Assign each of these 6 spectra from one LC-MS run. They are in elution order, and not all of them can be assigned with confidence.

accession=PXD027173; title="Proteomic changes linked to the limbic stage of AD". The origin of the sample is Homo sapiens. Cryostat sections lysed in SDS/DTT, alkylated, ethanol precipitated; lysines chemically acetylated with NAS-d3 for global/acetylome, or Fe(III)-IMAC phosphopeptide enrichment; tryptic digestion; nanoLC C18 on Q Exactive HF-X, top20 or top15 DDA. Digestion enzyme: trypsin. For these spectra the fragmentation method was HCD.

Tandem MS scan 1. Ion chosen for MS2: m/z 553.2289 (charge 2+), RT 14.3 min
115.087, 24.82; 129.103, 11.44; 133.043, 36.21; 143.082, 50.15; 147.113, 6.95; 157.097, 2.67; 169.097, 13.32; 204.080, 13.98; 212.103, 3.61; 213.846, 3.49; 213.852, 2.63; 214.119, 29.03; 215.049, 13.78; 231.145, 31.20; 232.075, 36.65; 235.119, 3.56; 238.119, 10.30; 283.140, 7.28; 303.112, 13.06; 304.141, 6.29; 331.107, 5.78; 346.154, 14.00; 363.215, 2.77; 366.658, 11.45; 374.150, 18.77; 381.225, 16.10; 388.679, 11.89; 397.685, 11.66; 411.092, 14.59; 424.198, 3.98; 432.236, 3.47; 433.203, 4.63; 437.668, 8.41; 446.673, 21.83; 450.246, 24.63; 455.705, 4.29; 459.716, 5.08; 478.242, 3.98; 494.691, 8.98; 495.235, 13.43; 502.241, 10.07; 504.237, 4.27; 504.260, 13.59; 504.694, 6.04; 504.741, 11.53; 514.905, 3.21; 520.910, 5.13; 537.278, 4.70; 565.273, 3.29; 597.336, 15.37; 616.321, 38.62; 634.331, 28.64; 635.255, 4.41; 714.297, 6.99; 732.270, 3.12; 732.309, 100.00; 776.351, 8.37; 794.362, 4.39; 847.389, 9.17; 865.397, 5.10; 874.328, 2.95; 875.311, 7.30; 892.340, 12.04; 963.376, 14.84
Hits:
* AAAC(+57.02)PSS(+79.97)PHK: 98%
Annotation: 732.309 = y6 | 143.082 = b2 | 232.075 = internal AC(+57.02) | 133.043 = Imm-C(cam) | 214.119 = b3 | 634.331 = y6-H3PO4 | 115.087 = a2 | 450.246 = y4-H3PO4 | 446.673 = y7^2+ | 374.150 = b4 | 381.225 = y3 | 963.376 = y8 | 346.154 = a4 | 204.080 = internal AC(+57.02)-CO | 303.112 = internal AAC(+57.02) | 892.340 = y7 | 397.685 = y7-H3PO4^2+ | 366.658 = y6^2+ | 129.103 = y1-H2O | 437.668 = y7-H2O^2+ | 875.311 = y7-NH3 | 714.297 = y6-H2O | 147.113 = y1 | 865.397 = y8-H3PO4 | 537.278 = y5-H3PO4 | 433.203 = y8-H3PO4^2+ | 635.255 = y5 | 794.362 = y7-H3PO4 | 504.237 = p-H3PO4^2+ | 235.119 = internal PH | 874.328 = y7-H2O | 363.215 = y3-H2O

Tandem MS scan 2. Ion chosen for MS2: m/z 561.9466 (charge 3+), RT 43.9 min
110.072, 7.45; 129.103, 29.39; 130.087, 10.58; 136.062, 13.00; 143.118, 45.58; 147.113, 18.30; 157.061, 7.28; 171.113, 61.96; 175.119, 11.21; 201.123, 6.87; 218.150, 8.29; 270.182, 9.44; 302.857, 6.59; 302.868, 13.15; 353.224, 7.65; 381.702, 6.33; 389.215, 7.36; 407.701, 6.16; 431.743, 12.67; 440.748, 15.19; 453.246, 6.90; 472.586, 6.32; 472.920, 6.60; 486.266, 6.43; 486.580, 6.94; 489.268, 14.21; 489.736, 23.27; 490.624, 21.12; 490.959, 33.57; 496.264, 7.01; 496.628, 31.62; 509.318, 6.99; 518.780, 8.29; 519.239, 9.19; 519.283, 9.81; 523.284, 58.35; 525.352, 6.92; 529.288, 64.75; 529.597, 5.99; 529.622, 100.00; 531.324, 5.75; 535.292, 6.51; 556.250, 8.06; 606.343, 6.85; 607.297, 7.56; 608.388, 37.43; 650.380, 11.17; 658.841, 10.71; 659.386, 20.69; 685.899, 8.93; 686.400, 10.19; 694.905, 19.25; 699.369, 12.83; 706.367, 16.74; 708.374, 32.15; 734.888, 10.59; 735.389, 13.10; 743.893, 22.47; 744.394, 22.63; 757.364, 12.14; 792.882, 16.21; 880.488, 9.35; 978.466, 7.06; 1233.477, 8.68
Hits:
* VAVVRT(+79.97)PPKS(+79.97)PSSAK: 98%
Annotation: 529.622 = p-H3PO4^3+ M+1 | 529.288 = p-H3PO4^3+ | 171.113 = b2 | 143.118 = a2 | 608.388 = b6-H3PO4 | 708.374 = y13-H3PO4^2+ | 129.103 = y1-H2O | 489.736 = y9^2+ | 744.394 = y14-H3PO4^2+ M+1 | 743.893 = y14-H3PO4^2+ | 147.113 = y1 | 706.367 = b6 | 792.882 = y14^2+ | 440.748 = y9-H3PO4^2+ | 489.268 = y5 | 757.364 = y13^2+ | 658.841 = y12-H3PO4^2+ | 130.087 = y1-NH3 | 270.182 = b3 | 880.488 = y9-H3PO4 | 218.150 = y2 | 353.224 = b7-H3PO4^2+ | 978.466 = y9 | 525.352 = b5 | 201.123 = y2-NH3

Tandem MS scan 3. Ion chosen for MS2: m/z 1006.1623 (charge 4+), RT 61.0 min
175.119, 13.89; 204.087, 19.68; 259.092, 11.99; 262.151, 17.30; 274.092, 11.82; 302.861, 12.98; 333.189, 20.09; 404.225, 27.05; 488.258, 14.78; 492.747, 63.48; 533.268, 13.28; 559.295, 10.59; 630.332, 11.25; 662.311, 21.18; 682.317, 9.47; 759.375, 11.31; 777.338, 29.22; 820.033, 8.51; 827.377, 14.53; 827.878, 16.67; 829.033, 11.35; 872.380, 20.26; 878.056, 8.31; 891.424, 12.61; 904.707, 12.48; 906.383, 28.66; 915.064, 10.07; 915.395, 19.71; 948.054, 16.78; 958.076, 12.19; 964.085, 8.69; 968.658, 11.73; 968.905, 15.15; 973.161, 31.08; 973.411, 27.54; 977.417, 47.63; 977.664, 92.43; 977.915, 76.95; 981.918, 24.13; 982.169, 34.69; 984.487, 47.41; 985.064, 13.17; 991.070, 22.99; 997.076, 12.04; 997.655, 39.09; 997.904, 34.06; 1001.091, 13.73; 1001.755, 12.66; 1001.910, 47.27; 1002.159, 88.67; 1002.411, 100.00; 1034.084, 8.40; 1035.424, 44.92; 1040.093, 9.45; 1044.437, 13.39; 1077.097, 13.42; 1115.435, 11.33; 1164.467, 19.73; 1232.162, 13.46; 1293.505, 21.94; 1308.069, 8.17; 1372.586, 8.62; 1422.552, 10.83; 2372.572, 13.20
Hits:
* QGEDLAHVQHPTGAGPHAQEEDS(+79.97)QEEEEEDEEAASR: 55%
* QGEDLAHVQHPT(+79.97)GAGPHAQEEDSQEEEEEDEEAASR: 35%
These differ only in where the modification sits.
Annotation (first sequence): 1002.411 = p-NH3^4+ M+2 | 1002.159 = p-NH3^4+ M+1 | 1001.910 = p-NH3^4+ | 1035.424 = y9 | 777.338 = y7 | 906.383 = y8 | 404.225 = y4 | 1293.505 = y11 | 662.311 = y6 | 333.189 = y3 | 1164.467 = y10 | 262.151 = y2 | 175.119 = y1 | 533.268 = y5 | 1422.552 = y12

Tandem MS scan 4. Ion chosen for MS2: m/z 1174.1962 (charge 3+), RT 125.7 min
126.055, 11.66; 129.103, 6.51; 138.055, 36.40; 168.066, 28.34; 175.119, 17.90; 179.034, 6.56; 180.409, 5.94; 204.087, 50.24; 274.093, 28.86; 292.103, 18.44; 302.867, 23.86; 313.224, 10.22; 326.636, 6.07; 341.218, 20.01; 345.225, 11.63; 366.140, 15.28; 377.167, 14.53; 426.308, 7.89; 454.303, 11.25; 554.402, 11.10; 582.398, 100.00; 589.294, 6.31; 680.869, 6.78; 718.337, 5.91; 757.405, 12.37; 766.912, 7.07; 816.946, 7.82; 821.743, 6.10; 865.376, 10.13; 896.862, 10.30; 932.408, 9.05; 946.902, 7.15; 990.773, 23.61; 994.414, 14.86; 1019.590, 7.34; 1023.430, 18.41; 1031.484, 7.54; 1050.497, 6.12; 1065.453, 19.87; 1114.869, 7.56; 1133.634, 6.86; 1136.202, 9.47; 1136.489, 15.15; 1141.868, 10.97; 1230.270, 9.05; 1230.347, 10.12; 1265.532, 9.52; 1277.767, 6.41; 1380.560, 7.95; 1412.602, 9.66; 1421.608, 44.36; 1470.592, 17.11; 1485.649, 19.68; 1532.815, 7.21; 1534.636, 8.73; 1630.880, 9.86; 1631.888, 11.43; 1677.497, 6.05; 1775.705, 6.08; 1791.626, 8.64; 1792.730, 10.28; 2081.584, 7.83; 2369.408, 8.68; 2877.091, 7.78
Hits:
* KLGGLLPPGGEGGPEATVVS(+79.97)DEDEAAEM(+15.99)EDEAVR: 90%
Annotation: 582.398 = b6 | 341.218 = internal LGGL | 1065.453 = y9 | 175.119 = y1 | 366.140 = internal VVS(+79.97) | 1136.489 = y10 | 994.414 = y8 | 757.405 = b17-H2O^2+ | 345.225 = y3 | 1631.888 = b18 M+1 | 554.402 = a6 | 896.862 = y16-H3PO4^2+ | 1792.730 = y16-H3PO4 | 865.376 = y7 | 1630.880 = b18 | 1265.532 = y11 | 1791.626 = y15 | 1380.560 = y12 | 1019.590 = b11 | 1133.634 = b13 | 589.294 = y5 | 718.337 = y6

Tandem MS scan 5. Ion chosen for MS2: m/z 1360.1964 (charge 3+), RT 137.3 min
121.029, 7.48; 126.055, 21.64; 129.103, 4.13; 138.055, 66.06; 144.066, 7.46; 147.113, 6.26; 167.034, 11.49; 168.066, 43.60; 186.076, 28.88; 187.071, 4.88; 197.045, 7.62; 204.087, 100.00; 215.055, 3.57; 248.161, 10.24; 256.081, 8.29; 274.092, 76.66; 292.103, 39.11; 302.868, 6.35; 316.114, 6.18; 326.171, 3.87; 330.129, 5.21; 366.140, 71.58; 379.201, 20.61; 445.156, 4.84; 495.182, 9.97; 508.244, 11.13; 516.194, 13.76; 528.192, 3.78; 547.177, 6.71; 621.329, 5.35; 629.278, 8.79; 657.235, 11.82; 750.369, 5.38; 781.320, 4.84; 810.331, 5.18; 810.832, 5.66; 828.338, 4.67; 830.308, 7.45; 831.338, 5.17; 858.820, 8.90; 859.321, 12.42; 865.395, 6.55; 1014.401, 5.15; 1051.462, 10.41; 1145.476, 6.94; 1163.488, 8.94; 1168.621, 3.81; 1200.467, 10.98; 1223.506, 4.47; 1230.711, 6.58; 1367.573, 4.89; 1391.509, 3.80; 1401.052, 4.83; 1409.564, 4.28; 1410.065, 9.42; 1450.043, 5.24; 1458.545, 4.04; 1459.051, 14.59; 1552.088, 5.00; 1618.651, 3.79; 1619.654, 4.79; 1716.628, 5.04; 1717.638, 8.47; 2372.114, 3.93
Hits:
* DAEEALDSFGGAPLDNSADDADADGPGDS(+79.97)GDGEDELEMTK: 90%
Annotation: 379.201 = y3 | 516.194 = b5 | 859.321 = y16^2+ M+1 | 508.244 = y4 | 1051.462 = y9 | 248.161 = y2 | 1410.065 = y28-H3PO4^2+ M+1 | 1163.488 = b12 | 858.820 = y16^2+ | 629.278 = b6 | 1717.638 = y16 M+1 | 830.308 = y15^2+ | 1145.476 = b12-H2O | 865.395 = y7 | 147.113 = y1 | 316.114 = b3 | 750.369 = y6 | 621.329 = y5 | 1450.043 = y28-NH3^2+ | 330.129 = internal AEE | 831.338 = b8 | 1716.628 = y16 | 187.071 = b2 | 781.320 = y15-H3PO4^2+ | 445.156 = b4 | 1619.654 = y16-H3PO4 M+1 | 1223.506 = y11 | 1409.564 = y28-H3PO4^2+ | 129.103 = y1-H2O | 1458.545 = y28^2+ | 326.171 = internal PLD | 1618.651 = y16-H3PO4

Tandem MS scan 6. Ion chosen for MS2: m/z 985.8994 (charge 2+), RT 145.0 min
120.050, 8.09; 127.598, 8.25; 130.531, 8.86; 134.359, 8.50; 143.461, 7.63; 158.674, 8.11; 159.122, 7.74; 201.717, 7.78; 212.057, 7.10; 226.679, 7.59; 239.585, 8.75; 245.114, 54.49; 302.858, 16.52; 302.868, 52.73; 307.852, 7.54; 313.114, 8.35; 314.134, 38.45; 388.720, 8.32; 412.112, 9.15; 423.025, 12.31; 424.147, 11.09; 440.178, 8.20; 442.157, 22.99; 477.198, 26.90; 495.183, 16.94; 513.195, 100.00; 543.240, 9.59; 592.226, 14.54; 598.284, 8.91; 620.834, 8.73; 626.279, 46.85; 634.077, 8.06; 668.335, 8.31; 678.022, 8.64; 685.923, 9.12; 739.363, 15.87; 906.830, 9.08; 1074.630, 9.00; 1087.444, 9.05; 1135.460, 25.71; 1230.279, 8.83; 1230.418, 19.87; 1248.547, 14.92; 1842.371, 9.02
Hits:
* (-17.03)-QNSEALIANDELDYS(+79.97)PE: 99%
Annotation: 513.195 = b5 | 245.114 = y2 | 626.279 = b6 | 314.134 = y3-H3PO4 | 477.198 = y4-H3PO4 | 442.157 = b4 | 495.183 = b5-H2O | 739.363 = b7 | 592.226 = y5-H3PO4 | 424.147 = b4-H2O | 412.112 = y3 | 598.284 = a6 | 313.114 = b3